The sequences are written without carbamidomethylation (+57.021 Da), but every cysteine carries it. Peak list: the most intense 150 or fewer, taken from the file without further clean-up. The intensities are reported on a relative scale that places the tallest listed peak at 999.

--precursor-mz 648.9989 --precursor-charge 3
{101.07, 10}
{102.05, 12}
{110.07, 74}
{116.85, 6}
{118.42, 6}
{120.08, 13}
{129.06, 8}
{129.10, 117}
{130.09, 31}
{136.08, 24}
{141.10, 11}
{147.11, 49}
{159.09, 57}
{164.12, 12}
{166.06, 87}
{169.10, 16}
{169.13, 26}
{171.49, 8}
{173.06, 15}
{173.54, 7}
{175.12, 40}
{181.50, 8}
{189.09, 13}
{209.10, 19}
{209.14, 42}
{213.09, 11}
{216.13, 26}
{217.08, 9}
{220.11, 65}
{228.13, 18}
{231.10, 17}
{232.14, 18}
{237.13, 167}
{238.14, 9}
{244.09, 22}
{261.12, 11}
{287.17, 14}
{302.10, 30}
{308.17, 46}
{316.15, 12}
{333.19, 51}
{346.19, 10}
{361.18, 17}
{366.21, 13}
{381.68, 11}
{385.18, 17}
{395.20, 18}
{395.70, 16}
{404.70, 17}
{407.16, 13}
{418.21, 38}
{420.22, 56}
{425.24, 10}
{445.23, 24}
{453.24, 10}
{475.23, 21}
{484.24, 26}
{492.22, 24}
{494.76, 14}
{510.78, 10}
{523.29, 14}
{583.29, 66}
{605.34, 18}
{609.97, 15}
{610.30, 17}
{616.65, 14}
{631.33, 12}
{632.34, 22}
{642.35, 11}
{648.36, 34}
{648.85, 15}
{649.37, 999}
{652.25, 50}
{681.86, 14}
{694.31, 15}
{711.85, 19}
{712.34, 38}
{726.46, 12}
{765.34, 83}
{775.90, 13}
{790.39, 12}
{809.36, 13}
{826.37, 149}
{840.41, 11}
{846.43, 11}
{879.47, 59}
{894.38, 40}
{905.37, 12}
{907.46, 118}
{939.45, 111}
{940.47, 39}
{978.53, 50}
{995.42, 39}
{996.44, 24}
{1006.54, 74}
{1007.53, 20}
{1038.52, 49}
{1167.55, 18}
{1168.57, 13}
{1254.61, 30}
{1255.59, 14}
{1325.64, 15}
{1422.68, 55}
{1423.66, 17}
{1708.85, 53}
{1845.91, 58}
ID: VHASKPASEVINEYSWK
Posterior probability: 0.99
Modified residues: none
Elemental formula: C88H133N23O27
Explained intensity: 48%
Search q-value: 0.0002
Order taken from the database: N12-E13
Fragment matches: b2 237.13, y6 826.37, b9 907.46, y1-H2O 129.10, y7 939.45, b10 1006.54, Imm-H 110.07, y4 583.29, a9 879.47, y16 1845.91, Imm-W 159.09, y3 420.22, y12 1422.68, y15 1708.85, y2 333.19, a10 978.53, y1 147.11, y8 1038.52, b3 308.17, a2 209.14, y1-NH3 130.09, y10 1254.61, internal SK 216.13, internal PASEV 484.24, Imm-Y 136.08, b9-H2O 2+ 445.23, internal NE 244.09, internal HA 209.10, y12 2+ 711.85, internal IN 228.13, y9 1167.55, b4 395.20, internal PA 169.10, y5-H2O 694.31, y11 1325.64, b10-H2O 2+ 494.76, b5 523.29, internal ASK 287.17, b13 2+ 681.86, internal NEY 407.16, y13 2+ 775.90, internal SE-CO 189.09, Imm-E 102.05, internal SEV 316.15, internal PA-CO 141.10, y15-NH3 2+ 846.43, b7 2+ 346.19, internal SE 217.08, b2 iso1 238.14

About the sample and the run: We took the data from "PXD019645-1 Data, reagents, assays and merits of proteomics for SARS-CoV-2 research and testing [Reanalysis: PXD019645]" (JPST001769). Proteins were subjected to digestion with trypsin. The spectra were recorded on Orbitrap Fusion Lumos.